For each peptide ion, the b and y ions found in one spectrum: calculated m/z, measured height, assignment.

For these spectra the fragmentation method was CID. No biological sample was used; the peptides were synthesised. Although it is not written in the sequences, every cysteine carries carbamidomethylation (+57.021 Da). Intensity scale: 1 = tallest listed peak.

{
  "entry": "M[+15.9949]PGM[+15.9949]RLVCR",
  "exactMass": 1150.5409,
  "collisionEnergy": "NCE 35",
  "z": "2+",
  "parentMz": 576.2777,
  "mz": [175.119,245.095,274.155,302.117,303.130,335.150,352.205,359.672,409.207,425.723,434.218,449.152,454.234,489.222,502.760,605.253,703.403,718.337,817.406,850.439,907.460,977.437,1004.513],
  "intensity": [0.16,0.06,0.01,0.03,0.08,0.10,0.02,0.02,0.02,0.10,0.08,0.05,1.00,0.17,0.30,0.06,0.09,0.09,0.10,0.02,0.10,0.19,0.17],
  "annotation": ["y1","b2","y4^2","b3","b5^2","y2","y5^2","b6^2","b7^2","y6^2","y3","b4","y7^2","b8^2","y8^2","b5","y5","b6","b7","y6","y7","b8","y8"]
}

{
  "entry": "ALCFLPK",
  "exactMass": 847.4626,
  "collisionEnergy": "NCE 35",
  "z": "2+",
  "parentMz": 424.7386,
  "mz": [147.113,185.128,244.166,332.678,345.159,357.250,389.220,492.228,504.318,605.312,664.349,702.364,777.433],
  "intensity": [0.01,0.21,0.21,0.17,0.11,0.03,0.08,0.03,0.17,0.18,1.00,0.02,0.01],
  "annotation": ["y1","b2","y2","y5^2","b3","y3","y6^2","b4","y4","b5","y5","b6","y6"]
}

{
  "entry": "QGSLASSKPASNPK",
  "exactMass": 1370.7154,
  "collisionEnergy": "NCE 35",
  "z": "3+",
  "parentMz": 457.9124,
  "mz": [147.113,186.087,223.124,244.166,258.642,273.119,307.169,358.208,380.203,386.203,414.732,445.241,457.241,458.248,464.248,493.767,507.764,516.278,544.273,550.309,564.786,593.825,613.312,613.330,622.336,631.305,741.425,759.400,828.457,856.452,915.489,927.489,986.527],
  "intensity": [0.01,0.01,0.01,0.02,0.01,0.01,0.42,0.01,0.01,0.01,0.07,0.02,0.01,0.01,0.01,0.28,0.01,0.04,0.01,0.04,0.01,0.10,1.00,1.00,0.05,0.01,0.08,0.01,0.01,0.01,0.01,0.01,0.01],
  "annotation": ["y1","b2","y4^2","y2","y5^2","b3","y6^2","y3","b8^2","b4","y8^2","y4","b5","y9^2","b10^2","y10^2","b11^2","y5","b6","y11^2","b12^2","y12^2","b13^2","y6","y13^2","b7","y7","b8","y8","b9","y9","b10","y10"]
}

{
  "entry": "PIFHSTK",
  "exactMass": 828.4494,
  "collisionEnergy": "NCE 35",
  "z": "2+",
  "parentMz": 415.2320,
  "mz": [147.113,211.144,248.139,248.160,291.655,310.164,335.193,342.179,358.213,366.706,472.251,495.271,582.303,619.320,683.351,732.404],
  "intensity": [0.05,0.23,0.02,0.02,0.02,0.01,0.09,0.04,0.11,0.04,0.10,0.05,0.02,1.00,0.13,0.11],
  "annotation": ["y1","b2","b4^2","y2","b5^2","y5^2","y3","b6^2","b3","y6^2","y4","b4","b5","y5","b6","y6"]
}

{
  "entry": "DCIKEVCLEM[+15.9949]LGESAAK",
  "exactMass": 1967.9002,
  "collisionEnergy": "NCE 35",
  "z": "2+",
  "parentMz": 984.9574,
  "mz": [276.065,289.187,376.219,389.149,411.705,476.226,505.262,509.738,517.244,562.283,574.260,646.286,647.777,662.318,675.367,704.319,726.839,732.830,745.355,790.887,797.352,822.403,840.867,847.429,876.386,905.386,911.905,927.444,951.445,1018.470,1064.529,1147.512,1224.560,1294.548,1323.628,1407.632,1452.671,1464.653,1580.766,1593.696,1680.728,1693.850,1751.765,1822.802],
  "intensity": [0.02,0.01,0.13,0.12,0.01,0.01,0.06,0.01,0.08,0.25,0.01,0.34,0.02,0.01,0.16,0.01,0.01,0.02,0.43,0.44,0.02,0.27,0.01,0.22,0.03,0.12,0.07,0.88,0.38,0.20,0.26,0.19,1.00,0.10,0.72,0.17,0.78,0.05,0.18,0.19,0.04,0.01,0.06,0.07],
  "annotation": ["b2","y3","y4","b3","y8^2","y9^2","y5","b8^2","b4","y6","b9^2","b5","b10^2","y12^2","y7","b11^2","y13^2","b12^2","b6","y14^2","b13^2","y8","b14^2","y15^2","b15^2","b7","b16^2","y16^2","y9","b8","y10","b9","y11","b10","y12","b11","y13","b12","y14","b13","b14","y15","b15","b16"]
}

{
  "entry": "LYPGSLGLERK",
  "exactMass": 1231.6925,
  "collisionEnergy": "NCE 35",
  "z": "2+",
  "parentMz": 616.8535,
  "mz": [277.155,301.685,303.214,358.227,374.207,401.743,430.253,431.229,432.257,478.780,545.341,560.311,602.362,631.345,688.366,715.446,801.451,802.478,859.500,930.493,956.552,1086.594,1119.616],
  "intensity": [0.02,0.01,0.02,0.01,0.01,0.01,0.01,0.01,0.01,1.00,0.01,0.04,0.03,0.01,0.01,0.01,0.01,0.01,0.02,0.01,0.17,0.01,0.01],
  "annotation": ["b2","y5^2","y2","y6^2","b3","y7^2","y8^2","b4","y3","y9^2","y4","y10^2","y5","b6","b7","y6","b8","y7","y8","b9","y9","b10","y10"]
}

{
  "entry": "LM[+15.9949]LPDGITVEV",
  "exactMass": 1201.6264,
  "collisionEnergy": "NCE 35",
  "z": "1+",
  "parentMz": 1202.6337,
  "mz": [346.197,374.211,447.245,560.329,586.291,617.350,643.312,732.377,756.396,829.430,857.444,942.514,956.512,1085.555,1089.550],
  "intensity": [0.01,0.03,0.01,0.01,0.08,0.02,0.17,0.01,0.53,0.67,0.16,0.48,1.00,0.57,0.01],
  "annotation": ["y3","b3","y4","y5","b5","y6","b6","y7","b7","y8","b8","y9","b9","b10","y10"]
}

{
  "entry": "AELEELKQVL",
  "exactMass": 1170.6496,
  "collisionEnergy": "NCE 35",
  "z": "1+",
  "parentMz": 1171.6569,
  "mz": [359.229,443.214,487.324,572.256,600.408,685.340,729.451,813.435,858.493,941.494,971.577,1040.562,1100.620],
  "intensity": [0.01,0.03,0.05,0.07,0.05,0.24,0.02,0.09,0.01,0.43,0.05,1.00,0.01],
  "annotation": ["y3","b4","y4","b5","y5","b6","y6","b7","y7","b8","y8","b9","y9"]
}

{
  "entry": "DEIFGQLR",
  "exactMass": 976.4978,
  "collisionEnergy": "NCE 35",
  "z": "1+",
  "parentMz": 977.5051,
  "mz": [288.203,358.161,416.262,473.283,505.229,562.251,620.352,690.309,733.436,803.393,862.478],
  "intensity": [0.01,0.02,0.01,0.02,0.01,0.01,0.03,0.01,0.38,0.02,1.00],
  "annotation": ["y2","b3","y3","y4","b4","b5","y5","b6","y6","b7","y7"]
}

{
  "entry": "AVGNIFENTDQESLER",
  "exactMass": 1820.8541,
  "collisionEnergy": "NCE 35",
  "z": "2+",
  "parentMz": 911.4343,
  "mz": [304.162,342.177,417.246,455.261,504.278,546.252,602.330,610.773,633.320,684.307,731.372,740.849,761.379,826.382,845.415,876.406,946.463,977.453,1061.490,1091.496,1189.548,1220.539,1318.591,1367.607,1405.623,1480.691,1518.707,1594.734,1647.750,1651.756],
  "intensity": [0.05,0.08,0.11,0.26,0.38,0.03,0.09,0.02,0.26,0.11,0.23,0.09,0.38,0.33,0.09,0.51,0.10,0.35,0.19,0.68,0.07,0.59,0.10,1.00,0.06,0.13,0.09,0.01,0.09,0.02],
  "annotation": ["y2","b4","y3","b5","y4","y9^2","b6","y10^2","y5","y11^2","b7","y12^2","y6","y14^2","b8","y7","b9","y8","b10","y9","b11","y10","b12","y11","b13","y12","b14","y13","b15","y14"]
}

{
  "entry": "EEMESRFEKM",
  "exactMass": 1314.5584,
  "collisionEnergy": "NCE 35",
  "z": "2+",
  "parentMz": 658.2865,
  "mz": [259.092,278.153,381.658,390.133,399.202,407.196,463.724,519.176,529.244,554.264,583.761,593.765,606.208,710.365,762.309,797.397,909.377,926.440,1038.420,1057.480,1166.515],
  "intensity": [0.14,0.36,0.01,0.05,0.06,0.06,0.09,0.12,0.75,0.13,0.53,0.56,0.01,0.11,0.15,0.47,0.26,0.24,1.00,0.25,0.09],
  "annotation": ["b2","y2","b6^2","b3","y6^2","y3","y7^2","b4","y8^2","y4","b9^2","y9^2","b5","y5","b6","y6","b7","y7","b8","y8","b9"]
}

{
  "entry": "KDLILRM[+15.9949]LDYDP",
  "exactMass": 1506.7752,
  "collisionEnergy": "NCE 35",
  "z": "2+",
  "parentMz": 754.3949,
  "mz": [231.098,244.129,357.213,370.245,394.161,463.208,470.297,500.305,509.188,557.818,576.292,583.381,622.272,639.350,690.347,696.863,739.482,769.307,886.518,925.408,999.602,1038.492,1114.629,1151.577,1264.661,1277.692,1379.688,1392.719],
  "intensity": [0.01,0.01,0.01,0.07,0.02,0.01,0.02,0.01,0.01,0.04,0.01,0.03,0.04,0.11,0.15,1.00,0.04,0.01,0.02,0.02,0.02,0.01,0.03,0.01,0.02,0.01,0.02,0.01],
  "annotation": ["y2","b2","b3","b6^2","y3","y7^2","b4","b8^2","y4","b9^2","y9^2","b5","y5","b10^2","y11^2","b11^2","b6","y6","b7","y7","b8","y8","b9","y9","y10","b10","y11","b11"]
}